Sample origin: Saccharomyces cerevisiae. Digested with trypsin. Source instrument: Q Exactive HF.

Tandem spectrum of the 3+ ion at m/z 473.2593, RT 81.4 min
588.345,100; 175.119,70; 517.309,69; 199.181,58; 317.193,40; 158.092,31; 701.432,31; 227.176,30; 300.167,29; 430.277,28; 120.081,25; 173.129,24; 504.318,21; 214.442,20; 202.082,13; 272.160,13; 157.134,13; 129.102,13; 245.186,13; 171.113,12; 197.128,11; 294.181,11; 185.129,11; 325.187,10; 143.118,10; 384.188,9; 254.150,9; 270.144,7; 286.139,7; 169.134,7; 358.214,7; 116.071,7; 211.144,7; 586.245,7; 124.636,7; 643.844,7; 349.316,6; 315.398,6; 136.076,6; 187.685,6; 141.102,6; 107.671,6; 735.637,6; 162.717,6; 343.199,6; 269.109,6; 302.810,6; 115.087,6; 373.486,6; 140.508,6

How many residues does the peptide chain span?
Its length is 15 residues.

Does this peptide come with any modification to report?
Negative.

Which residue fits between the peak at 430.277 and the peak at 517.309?
The match is serine (S): gap 87.032, residue mass 87.032.

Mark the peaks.
143.118 (int(GL-CO)), 157.134 (int(IA-CO)), 158.092 (y_1-NH3), 171.113 (int(GL)), 175.119 (y_1), 185.129 (int(IA)), 199.181 (int(LI-CO)), 202.082 (b_3), 227.176 (int(LI)), 254.150 (int(IAS-H2O)), 272.160 (int(IAS)), 286.139 (int(GLD)), 300.167 (y_3-NH3), 317.193 (y_3), 343.199 (int(ASIA)), 430.277 (y_4), 517.309 (y_5), 586.245 (b_7-H2O), 588.345 (y_6), 701.432 (y_7)

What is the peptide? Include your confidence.
SGGLDSSLIASIAAR 0.99

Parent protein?
Asparagine synthetase [glutamine-hydrolyzing] 1 (ASN1, P49089), residues 235 to 249.

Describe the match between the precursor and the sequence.
The computed m/z is 473.2597; the error is therefore -0.8 ppm.

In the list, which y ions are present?
y1, y3, y4, y5, y6 and y7.